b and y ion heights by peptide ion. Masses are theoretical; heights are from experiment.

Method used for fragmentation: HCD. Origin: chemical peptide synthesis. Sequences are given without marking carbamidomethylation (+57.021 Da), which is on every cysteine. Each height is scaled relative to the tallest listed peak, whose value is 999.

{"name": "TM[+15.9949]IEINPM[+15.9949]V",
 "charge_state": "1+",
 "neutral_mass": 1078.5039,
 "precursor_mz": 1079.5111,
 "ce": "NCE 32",
 "Mz": [249.090, 265.122, 362.174, 476.217, 491.217, 589.301, 604.301, 718.344, 815.397],
 "ab": [327, 105, 999, 143, 305, 9, 86, 33, 9],
 "assignment": ["b2", "y2", "y3", "y4", "b4", "y5", "b5", "y6", "b7"]}

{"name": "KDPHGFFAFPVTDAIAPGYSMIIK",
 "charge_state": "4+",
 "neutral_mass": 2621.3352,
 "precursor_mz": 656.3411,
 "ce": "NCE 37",
 "Mz": [147.113, 187.144, 244.129, 260.197, 341.182, 341.669, 373.281, 382.191, 415.203, 415.213, 450.722, 454.749, 478.241, 504.321, 524.256, 535.262, 572.782, 591.353, 622.317, 672.840, 682.331, 730.354, 754.417, 765.872, 811.438, 822.414, 829.399, 900.436, 908.491, 979.528, 1047.505, 1092.612, 1141.588, 1243.626],
 "ab": [213, 29, 140, 138, 59, 41, 78, 65, 61, 61, 233, 664, 39, 76, 999, 40, 459, 137, 277, 74, 75, 270, 121, 174, 400, 27, 91, 267, 933, 245, 651, 33, 24, 60],
 "assignment": ["y1", "y3^2", "b2", "y2", "b3", "b6^2", "y3", "b10^3", "b7^2", "b11^3", "b8^2", "y8^2", "b4", "y4", "b9^2", "b5", "b10^2", "y5", "b11^2", "b12^2", "b6", "b13^2", "y6", "b14^2", "y7", "b15^2", "b7", "b8", "y8", "y9", "b9", "y10", "y21^2", "b11"]}

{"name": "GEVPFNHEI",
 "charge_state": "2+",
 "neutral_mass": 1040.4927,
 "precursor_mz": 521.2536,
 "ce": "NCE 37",
 "Mz": [132.102, 187.071, 378.687, 398.203, 512.246, 659.315, 756.367],
 "ab": [246, 999, 202, 287, 119, 182, 290],
 "assignment": ["y1", "b2", "y6^2", "y3", "y4", "y5", "y6"]}

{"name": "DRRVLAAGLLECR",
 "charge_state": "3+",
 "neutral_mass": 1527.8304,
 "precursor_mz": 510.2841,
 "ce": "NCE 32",
 "Mz": [175.119, 214.622, 264.156, 289.142, 320.698, 335.150, 345.684, 356.217, 374.195, 391.735, 420.246, 464.192, 476.788, 533.330, 577.276, 597.851, 629.358, 677.867, 690.360, 747.382, 818.419, 889.456, 1002.540, 1101.609],
 "ab": [226, 115, 44, 70, 73, 779, 18, 83, 16, 78, 93, 334, 284, 377, 503, 999, 62, 110, 92, 275, 164, 89, 18, 21],
 "assignment": ["y1", "b3^2", "b4^2", "y4^2", "b5^2", "y2", "y5^2", "b6^2", "y6^2", "b7^2", "b8^2", "y3", "b9^2", "b10^2", "y4", "b11^2", "y11^2", "b12^2", "y5", "y6", "y7", "y8", "y9", "y10"]}

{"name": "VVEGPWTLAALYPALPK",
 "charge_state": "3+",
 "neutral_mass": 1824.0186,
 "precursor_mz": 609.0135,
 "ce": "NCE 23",
 "Mz": [147.113, 199.144, 244.166, 263.173, 328.187, 344.705, 436.766, 472.284, 525.340, 688.403, 720.916, 769.388, 801.487, 813.948, 872.524, 882.472, 943.561, 953.509, 1024.546, 1137.630],
 "ab": [19, 345, 318, 52, 29, 138, 36, 42, 695, 999, 39, 237, 486, 168, 537, 154, 390, 148, 298, 162],
 "assignment": ["y1", "b2", "y2", "y5^2", "b3", "y6^2", "y8^2", "y9^2", "y5", "y6", "y13^2", "b7", "y7", "y15^2", "y8", "b8", "y9", "b9", "b10", "b11"]}

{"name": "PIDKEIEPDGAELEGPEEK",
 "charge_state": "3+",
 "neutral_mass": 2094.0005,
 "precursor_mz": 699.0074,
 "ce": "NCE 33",
 "Mz": [147.113, 211.144, 276.155, 326.171, 401.203, 413.221, 454.266, 461.748, 502.251, 519.261, 547.772, 559.272, 583.309, 635.794, 647.812, 688.315, 696.393, 801.399, 825.435, 930.441, 1001.479, 1058.500, 1165.573, 1173.527, 1270.580, 1294.616],
 "ab": [629, 225, 514, 197, 52, 62, 116, 67, 272, 77, 112, 999, 389, 301, 133, 583, 219, 539, 487, 269, 85, 232, 58, 157, 232, 64],
 "assignment": ["y1", "b2", "y2", "b3", "y7^2", "b7^2", "b4", "b8^2", "y4", "b9^2", "b10^2", "y5", "b5", "y12^2", "b12^2", "y6", "b6", "y7", "b7", "y8", "y9", "y10", "b11", "y11", "y12", "b12"]}

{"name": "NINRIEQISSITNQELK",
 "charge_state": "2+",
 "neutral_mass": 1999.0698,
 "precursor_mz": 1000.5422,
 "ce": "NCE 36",
 "Mz": [147.113, 228.134, 260.197, 491.277, 498.278, 517.298, 611.362, 631.341, 685.375, 732.389, 740.405, 868.464, 932.505, 981.548, 1019.537, 1068.580, 1155.612, 1268.696, 1483.786],
 "ab": [669, 165, 999, 181, 405, 171, 114, 370, 168, 379, 739, 797, 114, 852, 215, 383, 713, 676, 203],
 "assignment": ["y1", "b2", "y2", "b8^2", "b4", "y4", "b5", "y5", "b12^2", "y6", "b6", "b7", "y8", "b8", "y9", "b9", "b10", "b11", "b13"]}

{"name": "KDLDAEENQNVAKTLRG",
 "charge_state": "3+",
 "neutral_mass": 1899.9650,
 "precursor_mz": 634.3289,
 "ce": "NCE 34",
 "Mz": [232.140, 244.129, 287.687, 323.206, 336.664, 345.224, 357.213, 372.740, 401.185, 429.761, 446.272, 458.206, 472.240, 493.791, 522.236, 543.277, 550.812, 574.367, 579.257, 615.333, 628.791, 645.404, 672.320, 679.855, 715.373, 744.473, 772.887, 801.362, 829.429, 858.516, 886.942, 915.405, 986.574, 1043.464, 1100.617, 1157.507, 1229.660, 1358.702],
 "ab": [87, 163, 37, 64, 14, 119, 125, 51, 23, 50, 559, 59, 151, 44, 86, 132, 94, 397, 45, 102, 29, 999, 168, 101, 190, 281, 156, 141, 109, 287, 152, 77, 68, 57, 79, 51, 39, 22],
 "assignment": ["y2", "b2", "y5^2", "y6^2", "b6^2", "y3", "b3", "y7^2", "b7^2", "y8^2", "y4", "b8^2", "b4", "y9^2", "b9^2", "b5", "y10^2", "y5", "b10^2", "y11^2", "b11^2", "y6", "b6", "y12^2", "y13^2", "y7", "y14^2", "b7", "y15^2", "y8", "y16^2", "b8", "y9", "b9", "y10", "b10", "y11", "y12"]}

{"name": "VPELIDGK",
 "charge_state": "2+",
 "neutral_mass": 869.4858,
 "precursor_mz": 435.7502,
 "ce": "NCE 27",
 "Mz": [147.113, 197.128, 326.171, 545.329, 674.372, 724.388],
 "ab": [294, 409, 102, 147, 999, 47],
 "assignment": ["y1", "b2", "b3", "y5", "y6", "b7"]}

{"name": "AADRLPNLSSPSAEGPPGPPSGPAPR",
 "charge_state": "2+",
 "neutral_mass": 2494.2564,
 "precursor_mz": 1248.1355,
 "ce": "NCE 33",
 "Mz": [143.081, 175.119, 258.108, 272.172, 414.210, 440.262, 497.283, 527.294, 681.368, 738.389, 778.421, 835.442, 851.473, 859.429, 932.495, 938.505, 984.992, 1025.537, 1029.548, 1041.534, 1086.569, 1112.553, 1119.585, 1177.098, 1209.622, 1215.612, 1280.659, 1286.649, 1373.681, 1409.702, 1466.723, 1470.734, 1557.766, 1563.776, 1644.798, 1717.850, 1757.882, 1968.977],
 "ab": [24, 95, 32, 182, 435, 112, 141, 268, 41, 65, 197, 57, 65, 25, 71, 57, 82, 160, 260, 24, 802, 16, 999, 52, 44, 61, 63, 64, 24, 409, 140, 233, 80, 29, 82, 72, 23, 94],
 "assignment": ["b2", "y1", "b3", "y2", "b4", "y4", "y5", "b5", "y7", "b7", "y8", "y9", "b8", "b18^2", "y10", "b9", "y21^2", "b10", "y11", "y22^2", "y12", "b24^2", "y23^2", "y24^2", "b12", "y13", "b13", "y14", "y15", "b14", "b15", "y16", "y17", "b16", "y18", "b18", "y19", "y21"]}

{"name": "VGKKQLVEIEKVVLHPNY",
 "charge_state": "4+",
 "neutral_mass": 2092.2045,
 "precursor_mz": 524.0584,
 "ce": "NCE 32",
 "Mz": [157.097, 182.081, 285.192, 296.124, 327.719, 377.253, 393.177, 413.287, 421.232, 441.774, 451.282, 485.279, 498.316, 530.236, 541.346, 549.801, 562.837, 567.686, 603.680, 606.343, 626.885, 638.051, 643.320, 646.379, 654.430, 665.386, 670.864, 676.419, 720.398, 725.953, 742.388, 753.498, 782.495, 841.457, 851.025, 882.541, 905.017, 969.552, 995.625, 1098.594, 1124.667],
 "ab": [85, 577, 34, 177, 87, 211, 999, 53, 44, 137, 157, 83, 134, 121, 80, 33, 212, 253, 51, 103, 277, 161, 220, 81, 216, 698, 230, 100, 140, 109, 376, 66, 121, 223, 57, 73, 52, 39, 43, 30, 62],
 "assignment": ["b2", "y1", "b3", "y2", "b6^2", "b7^2", "y3", "b4", "y7^2", "b8^2", "b12^3", "y8^2", "b9^2", "y4", "b5", "y9^2", "b10^2", "b15^3", "y15^3", "y10^2", "b11^2", "b17^3", "y5", "y16^3", "b6", "y17^3", "y11^2", "b12^2", "y12^2", "b13^2", "y6", "b7", "b14^2", "y7", "b15^2", "b8", "y15^2", "y8", "b9", "y9", "b10"]}

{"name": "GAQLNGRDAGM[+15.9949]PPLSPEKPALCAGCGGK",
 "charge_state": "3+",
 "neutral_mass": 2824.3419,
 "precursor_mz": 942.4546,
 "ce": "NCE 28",
 "Mz": [129.066, 147.113, 204.134, 257.124, 261.156, 421.186, 442.223, 478.208, 544.251, 549.245, 559.776, 592.777, 641.304, 672.824, 697.846, 709.276, 716.340, 741.362, 812.401, 821.408, 822.360, 869.934, 883.438, 893.397, 940.460, 943.452, 990.450, 1007.481, 1087.495, 1118.545, 1228.578, 1344.640, 1394.685, 1431.672, 1481.717, 1641.809],
 "ab": [21, 34, 39, 88, 77, 27, 43, 73, 93, 62, 71, 56, 44, 151, 26, 65, 80, 64, 56, 33, 28, 379, 45, 38, 86, 999, 519, 22, 506, 48, 24, 224, 57, 105, 103, 46],
 "assignment": ["b2", "y1", "y2", "b3", "y3", "y4", "b9^2", "y5", "b11^2", "y6", "y11^2", "b12^2", "b13^2", "y13^2", "b14^2", "y7", "y14^2", "b15^2", "b8", "y16^2", "y8", "y17^2", "b9", "y9", "b10", "y18^2", "y10", "y20^2", "b11", "y11", "y24^2", "y13", "b14", "y14", "b15", "y16"]}

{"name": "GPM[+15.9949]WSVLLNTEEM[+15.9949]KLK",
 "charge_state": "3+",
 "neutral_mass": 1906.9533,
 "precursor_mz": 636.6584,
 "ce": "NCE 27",
 "Mz": [147.113, 155.081, 260.197, 268.167, 302.117, 332.689, 388.292, 397.210, 447.734, 488.196, 504.755, 535.327, 561.297, 575.228, 617.839, 664.370, 667.373, 674.297, 710.889, 787.381, 793.412, 803.929, 877.447, 881.431, 894.460, 900.465, 1008.503, 1014.508, 1121.587, 1234.671, 1333.740, 1420.772],
 "ab": [163, 156, 78, 12, 291, 15, 13, 28, 96, 113, 228, 61, 172, 74, 182, 151, 171, 176, 611, 271, 186, 999, 378, 14, 201, 68, 322, 18, 115, 45, 10, 15],
 "assignment": ["y1", "b2", "y2", "y4^2", "b3", "y5^2", "y3", "y6^2", "y7^2", "b4", "y8^2", "y4", "y9^2", "b5", "y10^2", "y5", "y11^2", "b6", "y12^2", "b7", "y6", "y13^2", "y14^2", "b15^2", "y7", "b8", "y8", "b9", "y9", "y10", "y11", "y12"]}

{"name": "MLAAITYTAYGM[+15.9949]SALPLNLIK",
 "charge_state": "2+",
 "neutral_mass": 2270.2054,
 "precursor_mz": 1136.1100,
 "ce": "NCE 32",
 "Mz": [147.113, 245.132, 260.197, 316.169, 373.281, 387.206, 487.324, 500.290, 601.338, 697.461, 810.545, 881.582, 936.486, 968.614, 1115.649, 1172.671, 1335.734, 1406.771, 1507.819, 1670.882, 1771.930, 1885.014],
 "ab": [98, 186, 87, 350, 61, 426, 109, 60, 42, 999, 144, 63, 32, 110, 29, 195, 181, 128, 105, 70, 106, 30],
 "assignment": ["y1", "b2", "y2", "b3", "y3", "b4", "y4", "b5", "b6", "y6", "y7", "y8", "b9", "y9", "y10", "y11", "y12", "y13", "y14", "y15", "y16", "y17"]}